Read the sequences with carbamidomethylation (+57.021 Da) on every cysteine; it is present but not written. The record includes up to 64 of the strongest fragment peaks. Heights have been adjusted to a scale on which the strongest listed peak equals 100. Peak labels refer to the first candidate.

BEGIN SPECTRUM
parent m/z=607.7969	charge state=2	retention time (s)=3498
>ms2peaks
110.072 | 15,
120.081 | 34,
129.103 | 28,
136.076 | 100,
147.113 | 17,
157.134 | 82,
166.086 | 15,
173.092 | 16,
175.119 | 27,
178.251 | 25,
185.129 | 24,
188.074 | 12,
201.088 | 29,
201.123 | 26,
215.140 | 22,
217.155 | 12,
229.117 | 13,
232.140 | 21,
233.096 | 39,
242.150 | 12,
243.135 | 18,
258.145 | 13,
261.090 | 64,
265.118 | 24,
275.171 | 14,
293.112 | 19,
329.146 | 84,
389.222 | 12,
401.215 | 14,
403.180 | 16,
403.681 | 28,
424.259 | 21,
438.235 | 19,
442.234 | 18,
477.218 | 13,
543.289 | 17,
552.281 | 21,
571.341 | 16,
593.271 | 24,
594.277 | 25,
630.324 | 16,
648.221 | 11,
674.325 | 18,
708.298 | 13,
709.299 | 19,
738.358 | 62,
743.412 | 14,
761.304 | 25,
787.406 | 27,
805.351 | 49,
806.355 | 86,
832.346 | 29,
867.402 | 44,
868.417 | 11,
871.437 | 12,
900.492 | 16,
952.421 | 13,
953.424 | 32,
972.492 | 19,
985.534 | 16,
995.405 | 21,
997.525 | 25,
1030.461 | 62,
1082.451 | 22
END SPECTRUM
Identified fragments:
y1 +K	147.113
y2 +Q	275.171
y3 +Y	438.235
y4 +N	552.281
y5 +W	738.358
y6 +E	867.402
y7 +Y	1030.461
b2 +AL	185.129
y1-18	129.103
y2-17	258.145
a2	157.134
Y immonium	136.076
Best candidate: ALYEWNYQK [99%]
PTMs: none; Formula: C58H79N13O16; Monoisotopic mass: 1213.5768 Da; Precursor error: +2.0 ppm; Matched intensity: 28%; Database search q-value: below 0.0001; Neutral mass: 1213.579 Da
Likely co-fragmented peptide: MEFPDAMSER [z=2] - y1 175.119, b2 261.090, y5 593.271, y6 708.298, y7 805.351, y8 952.421

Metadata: Sample organism: Moorella thermoacetica ATCC 39073. Experimental condition: strain: ATCC 39073. Peptides were generated by digestion with trypsin. The measurements used Orbitrap Fusion Lumos as the mass spectrometer and HCD for fragmentation.